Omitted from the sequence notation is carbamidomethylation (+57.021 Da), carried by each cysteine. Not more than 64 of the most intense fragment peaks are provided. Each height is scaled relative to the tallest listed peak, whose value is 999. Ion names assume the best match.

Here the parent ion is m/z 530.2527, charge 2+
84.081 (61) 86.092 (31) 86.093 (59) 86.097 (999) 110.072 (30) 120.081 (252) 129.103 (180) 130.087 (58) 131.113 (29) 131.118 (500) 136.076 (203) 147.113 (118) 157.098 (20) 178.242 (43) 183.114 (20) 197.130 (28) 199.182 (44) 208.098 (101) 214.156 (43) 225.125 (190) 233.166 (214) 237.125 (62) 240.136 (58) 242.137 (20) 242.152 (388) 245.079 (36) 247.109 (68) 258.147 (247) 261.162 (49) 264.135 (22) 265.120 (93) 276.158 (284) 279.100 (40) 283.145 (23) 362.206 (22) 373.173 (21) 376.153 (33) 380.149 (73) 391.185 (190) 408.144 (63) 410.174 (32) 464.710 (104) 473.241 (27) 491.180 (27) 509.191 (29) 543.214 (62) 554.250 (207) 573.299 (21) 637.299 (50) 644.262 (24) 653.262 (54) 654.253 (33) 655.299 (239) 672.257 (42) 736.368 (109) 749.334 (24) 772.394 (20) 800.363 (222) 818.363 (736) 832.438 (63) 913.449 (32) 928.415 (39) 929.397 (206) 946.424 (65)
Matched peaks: 84.081: imm K-NH3; 86.097: imm L/I; 129.103: y1-H2O; 130.087: y1-NH3; 136.076: imm Y; 147.113: y1; 214.156: a2; 225.125: b2-NH3; 237.125: int. YT-CO; 242.152: b2; 245.079: int. DE; 247.109: int. YT-H2O; 258.147: y2-H2O; 265.120: int. YT; 276.158: y2; 279.100: int. YD; 373.173: y3-H2O; 380.149: int. TYD; 391.185: y3; 408.144: int. YDE; 464.710: y7-H2O 2+; 509.191: int. TYDE; 543.214: int. YTYD; 554.250: y4; 655.299: y5; 818.363: y6; 928.415: y7-H2O; 929.397: y7-NH3; 946.424: y7
Candidate sequences:
1) LQYTYDEK (very strong, 99%)
Chemical formula: C48H70N10O17
Mass error: -1.1 ppm
Bond coverage: 7 of 7
Observed mass: 1058.491 Da
Order not fixed by the main ion series: none
Probably mixed in: FLYM(+15.99)QQSK, 2+, precursor 530.76. Ions: 261.162: b2; 362.206: y3; 637.299: y5; 800.363: y6; 913.449: y7

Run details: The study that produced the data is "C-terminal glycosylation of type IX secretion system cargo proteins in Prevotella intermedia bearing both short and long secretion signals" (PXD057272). The specimen is from Prevotella intermedia ATCC 25611 = DSM 20706. Experimental condition: strain: ATCC 25611; medium: brain-heart infusion and tryptic soy broth with hemin, vitamin K and cysteine; time: 24 h growth. The proteins were cleaved with trypsin. The mass spectrometer used for acquisition was Orbitrap Fusion Lumos.